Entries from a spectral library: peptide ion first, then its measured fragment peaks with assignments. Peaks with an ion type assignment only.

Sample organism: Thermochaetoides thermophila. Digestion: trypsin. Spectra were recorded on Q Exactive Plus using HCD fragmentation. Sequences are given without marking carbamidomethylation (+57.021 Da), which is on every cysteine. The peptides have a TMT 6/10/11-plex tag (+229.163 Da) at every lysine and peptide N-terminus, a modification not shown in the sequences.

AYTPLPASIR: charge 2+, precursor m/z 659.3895
[175.119,53%] = y1
[230.170,75%] = tag ion
[238.118,11%] = int. PAS-H2O
[256.129,15%] = int. PAS
[271.176,10%] = y2-NH3
[273.212,25%] = a1
[301.206,55%] = b1
[358.208,11%] = y3-NH3
[436.274,12%] = a2
[464.269,46%] = b2
[526.297,24%] = y5-NH3
[537.322,12%] = a3
[543.325,20%] = y5
[565.317,72%] = b3
[650.384,25%] = parent-H2O++
[747.461,20%] = a5
[753.461,78%] = y7
[775.454,100%] = b5
[854.509,34%] = y8
[943.547,16%] = b7
[1012.566,11%] = b8-H2O
[1017.571,55%] = y9
[1030.575,23%] = b8
Estimated confidence: 99%

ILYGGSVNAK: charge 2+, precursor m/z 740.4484
[230.169,100%] = tag ion
[315.258,49%] = a1
[343.253,91%] = b1
[376.274,30%] = y1
[428.342,8%] = a2
[447.312,21%] = y2
[456.337,71%] = b2
[561.354,34%] = y3
[591.406,9%] = a3
[619.400,40%] = b3
[660.424,11%] = y4
[676.422,13%] = b4
[731.443,9%] = parent-H2O++
[731.940,20%] = parent-NH3++
[733.443,11%] = b5
[747.455,12%] = y5
[792.479,5%] = a6
[804.475,19%] = y6
[820.474,22%] = b6
[861.497,76%] = y7
[901.531,5%] = b7-H2O
[919.542,17%] = b7
[1007.536,5%] = y8-NH3
[1024.560,79%] = y8
[1033.585,19%] = b8
[1104.622,14%] = b9
[1120.622,4%] = y9-NH3
[1137.643,82%] = y9
Estimated confidence: 99%

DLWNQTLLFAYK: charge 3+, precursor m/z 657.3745
[120.080,25%] = immonium F
[136.075,8%] = immonium Y
[159.091,9%] = immonium W
[230.170,19%] = tag ion
[376.274,61%] = y1
[458.280,36%] = b2
[539.338,99%] = y2
[610.375,99%] = y3
[644.359,48%] = b3
[757.443,100%] = y4
[758.398,31%] = b4
[870.527,47%] = y5
[886.460,29%] = b5
[969.497,46%] = b6-H2O
[983.610,11%] = y6
[987.508,41%] = b6
[1100.592,30%] = b7
[1213.675,10%] = b8
Estimated confidence: 99%